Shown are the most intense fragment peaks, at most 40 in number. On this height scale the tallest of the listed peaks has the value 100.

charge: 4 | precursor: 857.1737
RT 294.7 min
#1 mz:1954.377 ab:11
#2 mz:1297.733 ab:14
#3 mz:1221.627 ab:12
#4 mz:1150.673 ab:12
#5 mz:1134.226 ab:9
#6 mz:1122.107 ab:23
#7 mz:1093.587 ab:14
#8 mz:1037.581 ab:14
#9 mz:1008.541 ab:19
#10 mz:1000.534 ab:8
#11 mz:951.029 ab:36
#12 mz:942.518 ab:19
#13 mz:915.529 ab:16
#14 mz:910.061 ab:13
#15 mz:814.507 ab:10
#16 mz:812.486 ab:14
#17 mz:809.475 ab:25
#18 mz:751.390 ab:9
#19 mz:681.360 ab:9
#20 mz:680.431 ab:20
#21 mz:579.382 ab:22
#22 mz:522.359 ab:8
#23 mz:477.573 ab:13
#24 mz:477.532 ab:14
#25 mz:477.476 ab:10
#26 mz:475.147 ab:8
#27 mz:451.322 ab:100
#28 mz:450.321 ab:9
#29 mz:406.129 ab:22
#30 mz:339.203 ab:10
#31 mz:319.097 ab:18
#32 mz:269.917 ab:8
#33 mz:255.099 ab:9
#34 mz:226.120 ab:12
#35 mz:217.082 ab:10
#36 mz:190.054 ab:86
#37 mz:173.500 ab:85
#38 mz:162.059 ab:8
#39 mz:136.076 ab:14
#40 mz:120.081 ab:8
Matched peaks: {"451.322": "y1", "579.382": "y2", "680.431": "y3", "809.475": "y4", "1037.581": "y6", "1150.673": "y7", "1297.733": "y8", "951.029": "y13^2+", "1008.541": "y14^2+", "1093.587": "y16^2+", "1122.107": "y17^2+", "190.054": "b1", "319.097": "b2", "406.129": "b3", "942.518": "y13-17^2+", "255.099": "b2-64", "475.147": "b4-18", "162.059": "a1", "217.082": "int(ES)", "226.120": "int(PQ)", "339.203": "int(PQL)", "751.390": "int(PQLQHF)", "120.081": "immonium F"}
Suggested sequence: [Acetyl]-M[Oxidation]ESSTSSSGSALGAVDPQLQHFIEVETQK[TMTpro] 99%
Modifications: acetylation on the N-terminus, oxidation on M1 and a TMTpro tag on K29
Chemical formula: C139[13C]7H234N36[15N]2O54S
Theoretical neutral mass: 3424.6629 Da
Backbone bonds with an ion: 14 of 28
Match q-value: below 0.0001
Protein: Mitochondrial import inner membrane translocase subunit Tim8 A (Timm8a1, Q9WVA2)
Residues: 1-29
Precursor neutral mass: 3424.666 Da
Order not fixed by the main ion series: S4-L12, A14-V15, P17-H21, E24-V25

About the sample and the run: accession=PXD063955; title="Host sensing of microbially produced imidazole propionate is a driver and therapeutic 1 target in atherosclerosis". organism=Mus musculus. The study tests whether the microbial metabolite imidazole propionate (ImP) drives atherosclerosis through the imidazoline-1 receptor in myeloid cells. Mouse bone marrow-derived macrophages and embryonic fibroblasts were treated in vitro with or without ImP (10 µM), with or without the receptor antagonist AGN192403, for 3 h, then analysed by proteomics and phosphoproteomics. Cleavage enzyme: trypsin. Note that the data were acquired on Orbitrap Fusion with HCD fragmentation.